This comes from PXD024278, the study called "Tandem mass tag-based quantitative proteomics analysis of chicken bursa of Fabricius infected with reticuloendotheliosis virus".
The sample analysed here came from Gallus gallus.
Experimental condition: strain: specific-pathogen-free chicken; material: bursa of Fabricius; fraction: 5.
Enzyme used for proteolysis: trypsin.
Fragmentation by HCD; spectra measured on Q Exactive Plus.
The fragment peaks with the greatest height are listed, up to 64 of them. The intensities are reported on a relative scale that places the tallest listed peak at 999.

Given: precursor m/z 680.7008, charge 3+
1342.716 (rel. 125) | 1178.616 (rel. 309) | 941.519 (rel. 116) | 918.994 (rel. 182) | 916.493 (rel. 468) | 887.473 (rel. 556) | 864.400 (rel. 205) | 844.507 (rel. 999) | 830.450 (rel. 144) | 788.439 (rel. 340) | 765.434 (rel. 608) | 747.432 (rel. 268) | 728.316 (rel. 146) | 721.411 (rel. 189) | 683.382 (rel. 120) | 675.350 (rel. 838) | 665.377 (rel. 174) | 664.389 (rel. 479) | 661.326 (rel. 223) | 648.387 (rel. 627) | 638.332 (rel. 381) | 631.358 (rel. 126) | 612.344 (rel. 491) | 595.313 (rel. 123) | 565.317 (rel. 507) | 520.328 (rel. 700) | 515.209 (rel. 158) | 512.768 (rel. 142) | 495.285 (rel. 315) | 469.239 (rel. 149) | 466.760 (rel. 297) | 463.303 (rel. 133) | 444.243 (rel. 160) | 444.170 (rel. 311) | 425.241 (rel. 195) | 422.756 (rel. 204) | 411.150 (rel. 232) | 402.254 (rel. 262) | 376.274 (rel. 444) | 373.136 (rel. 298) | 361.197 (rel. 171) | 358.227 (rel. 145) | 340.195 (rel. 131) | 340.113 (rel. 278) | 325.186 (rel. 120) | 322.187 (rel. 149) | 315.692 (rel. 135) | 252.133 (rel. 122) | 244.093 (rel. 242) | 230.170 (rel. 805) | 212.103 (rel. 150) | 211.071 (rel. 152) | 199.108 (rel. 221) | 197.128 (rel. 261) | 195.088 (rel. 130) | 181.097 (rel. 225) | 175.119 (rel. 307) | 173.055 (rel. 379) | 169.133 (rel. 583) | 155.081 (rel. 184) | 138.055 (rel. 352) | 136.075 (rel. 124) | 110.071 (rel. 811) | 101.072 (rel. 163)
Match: [+229.1629]-ATYVTPPGHGFAPGPVSR [0.99]
Modifications: a TMT 6/10/11-plex tag on the N-terminus
Calculated monoisotopic mass: 2039.0791 Da
Bonds covered: 11 of 17
Taxon: Gallus gallus
Neutral mass: 2039.081 Da
Order taken from the database: A1-T2, P7-G8, P13-S17
Annotation:
m/z 175.12: y1+
m/z 612.34: y6+
m/z 683.38: y7+
m/z 830.45: y8+
m/z 887.47: y9+
m/z 444.24: y9++
m/z 512.77: y10++
m/z 1178.62: y12+
m/z 638.33: y13++
m/z 402.25: b2+
m/z 565.32: b3+
m/z 664.39: b4+
m/z 765.43: b5+
m/z 595.31: y6-NH3+
m/z 665.38: y7-H2O+
m/z 252.13: int PPG
m/z 110.07: H immonium
m/z 136.08: Y immonium
m/z 230.17: whole tag